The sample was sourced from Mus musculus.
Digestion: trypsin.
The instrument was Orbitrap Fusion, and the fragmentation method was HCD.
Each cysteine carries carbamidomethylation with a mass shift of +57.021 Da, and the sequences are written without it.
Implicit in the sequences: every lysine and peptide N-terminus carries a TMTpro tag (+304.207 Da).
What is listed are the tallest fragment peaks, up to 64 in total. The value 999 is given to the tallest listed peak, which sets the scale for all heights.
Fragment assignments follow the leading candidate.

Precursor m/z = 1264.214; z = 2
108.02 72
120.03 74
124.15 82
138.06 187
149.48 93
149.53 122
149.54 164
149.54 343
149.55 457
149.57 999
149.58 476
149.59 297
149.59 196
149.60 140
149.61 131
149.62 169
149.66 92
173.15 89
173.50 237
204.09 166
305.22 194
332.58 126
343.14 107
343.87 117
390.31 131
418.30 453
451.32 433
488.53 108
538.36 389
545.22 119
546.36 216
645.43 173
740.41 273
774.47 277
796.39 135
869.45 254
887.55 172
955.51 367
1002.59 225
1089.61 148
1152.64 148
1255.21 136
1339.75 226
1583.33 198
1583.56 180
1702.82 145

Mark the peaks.
305.22 (intact tag), 390.31 (a1), 418.30 (b1), 451.32 (y1), 538.36 (y2), 546.36 (b2), 645.43 (b3), 740.41 (y4), 774.47 (b4), 887.55 (b5), 955.51 (y6), 1002.59 (b6), 1089.61 (b7), 1255.21 (precursor-H2O++), 1339.75 (y10)

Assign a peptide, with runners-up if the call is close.
LQVELDSVTGLLSQSDSK
Estimated probability: 0.99

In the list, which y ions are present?
y1, y2, y4, y6 and y10.